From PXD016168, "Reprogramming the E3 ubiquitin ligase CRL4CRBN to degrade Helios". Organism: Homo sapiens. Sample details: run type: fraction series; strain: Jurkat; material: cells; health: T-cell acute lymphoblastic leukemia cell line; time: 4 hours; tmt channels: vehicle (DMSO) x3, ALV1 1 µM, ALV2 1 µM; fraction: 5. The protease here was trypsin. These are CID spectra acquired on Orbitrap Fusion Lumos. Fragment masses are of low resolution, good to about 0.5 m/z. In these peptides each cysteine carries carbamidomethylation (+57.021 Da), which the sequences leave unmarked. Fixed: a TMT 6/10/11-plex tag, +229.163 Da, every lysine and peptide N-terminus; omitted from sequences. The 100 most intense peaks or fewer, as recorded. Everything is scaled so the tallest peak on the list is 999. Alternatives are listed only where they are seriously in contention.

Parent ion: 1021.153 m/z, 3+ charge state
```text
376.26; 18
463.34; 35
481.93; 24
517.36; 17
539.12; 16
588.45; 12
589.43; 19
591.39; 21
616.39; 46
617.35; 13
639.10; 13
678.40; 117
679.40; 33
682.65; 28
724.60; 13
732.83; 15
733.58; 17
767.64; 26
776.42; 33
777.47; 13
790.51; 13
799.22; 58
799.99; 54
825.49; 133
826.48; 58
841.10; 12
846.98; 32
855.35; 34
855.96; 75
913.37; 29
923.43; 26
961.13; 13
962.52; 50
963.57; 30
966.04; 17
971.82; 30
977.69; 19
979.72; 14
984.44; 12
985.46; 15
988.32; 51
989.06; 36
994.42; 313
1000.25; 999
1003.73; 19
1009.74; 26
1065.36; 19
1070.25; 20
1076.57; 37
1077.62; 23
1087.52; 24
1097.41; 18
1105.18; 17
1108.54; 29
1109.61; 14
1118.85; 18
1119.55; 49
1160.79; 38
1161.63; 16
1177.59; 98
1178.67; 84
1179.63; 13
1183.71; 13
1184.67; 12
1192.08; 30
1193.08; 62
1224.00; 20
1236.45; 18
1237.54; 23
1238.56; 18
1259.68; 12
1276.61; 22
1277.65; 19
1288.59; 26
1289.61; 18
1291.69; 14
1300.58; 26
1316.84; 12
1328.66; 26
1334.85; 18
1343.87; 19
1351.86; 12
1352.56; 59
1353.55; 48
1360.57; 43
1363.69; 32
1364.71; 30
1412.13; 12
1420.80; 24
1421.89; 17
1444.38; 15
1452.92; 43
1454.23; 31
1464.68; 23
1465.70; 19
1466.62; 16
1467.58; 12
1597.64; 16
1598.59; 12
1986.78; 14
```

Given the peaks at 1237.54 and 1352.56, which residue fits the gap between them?
Observed 115.02, residue mass 115.03, matched to aspartate (D).

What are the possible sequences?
{"LSSVCM[Oxidation]GQEDNMTSVTNHFSQSK": "99%"}

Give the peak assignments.
825.49,y5
678.40,y4
1177.59,y8
1178.67,y8+i
1352.56,b10
826.48,y5+i
962.52,y6
1353.55,b10+i
616.39,b4
1360.57,y22^2
1076.57,y7
463.34,y2
855.35,y13^2
679.40,y4+i
776.42,b5
1363.69,y10
1364.71,y10+i
963.57,y6+i
1108.54,b8
923.43,b6
1464.68,y11
1077.62,y7+i
1237.54,b9
1276.61,y9
591.39,y3
1224.00,y19^2
1070.25,y17^2
1465.70,y11+i
1277.65,y9+i
1238.56,b9+i
1597.64,b12
1109.61,b8+i
617.35,b4+i
777.47,b5+i
1598.59,b12+i

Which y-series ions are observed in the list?
y2, y3, y4, y5, y6, y7, y8, y9, y10, y11, y13, y17, y19 and y22.

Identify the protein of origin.
E3 ubiquitin-protein ligase RAD18 (RAD18, Q9NS91), residues 384 to 406.

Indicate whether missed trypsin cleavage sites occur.
Count: 0.

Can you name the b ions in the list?
b4, b5, b6, b8, b9, b10 and b12.